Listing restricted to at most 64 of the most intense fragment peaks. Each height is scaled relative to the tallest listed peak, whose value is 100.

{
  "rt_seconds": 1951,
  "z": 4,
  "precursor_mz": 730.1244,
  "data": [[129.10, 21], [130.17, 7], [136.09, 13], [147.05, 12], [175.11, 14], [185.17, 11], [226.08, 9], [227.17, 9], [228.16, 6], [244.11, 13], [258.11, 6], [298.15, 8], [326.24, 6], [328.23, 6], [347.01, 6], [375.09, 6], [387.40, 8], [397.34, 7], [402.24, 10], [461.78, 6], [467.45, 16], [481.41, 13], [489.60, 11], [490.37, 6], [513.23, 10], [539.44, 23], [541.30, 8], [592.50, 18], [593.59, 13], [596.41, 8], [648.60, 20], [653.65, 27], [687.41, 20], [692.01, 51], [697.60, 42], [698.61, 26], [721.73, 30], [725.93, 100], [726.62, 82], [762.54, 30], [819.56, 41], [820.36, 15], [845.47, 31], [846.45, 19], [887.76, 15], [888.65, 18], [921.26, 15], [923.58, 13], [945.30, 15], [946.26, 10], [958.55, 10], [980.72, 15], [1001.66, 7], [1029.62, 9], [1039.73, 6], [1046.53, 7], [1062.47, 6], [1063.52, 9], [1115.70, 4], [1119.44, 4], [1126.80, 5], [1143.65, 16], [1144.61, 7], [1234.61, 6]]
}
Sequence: RSATINSDIANHNMVSEVPPERPNIR 90%
Modified residues: none
Theoretical neutral mass: 2916.4624 Da
Precursor error: +2.1 ppm
Explained intensity: 49%
Backbone bonds with an ion: 11 of 25
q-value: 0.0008
Organism: Mus musculus
Ions assigned:
p-H2O⁴⁺ 725.93
y18³⁺ 692.01
y14²⁺ 819.56
b8 845.47
y13²⁺ 762.54
y9²⁺ 539.44
a1 129.10
b8+i 846.45
y15³⁺ 592.50
b11 1143.65
y16²⁺ 945.30
y17²⁺ 980.72
b17²⁺ or y25³⁺ 921.26
y1 175.11
b2 244.11
y4-H2O 481.41
y3 402.24
b9 958.55
b2-NH3 227.17
b10 1029.62
b2-H2O 226.08
b3-NH3 298.15
a10 1001.66
b11+i 1144.61
y5²⁺ 328.23
a11 1115.70

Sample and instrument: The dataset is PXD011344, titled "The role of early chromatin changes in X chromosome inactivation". organism=Mus musculus. Protein digestion was performed with trypsin. Fragment spectra were generated by HCD and measured on Orbitrap Fusion. MS2 resolution: low (0.5 m/z tolerance).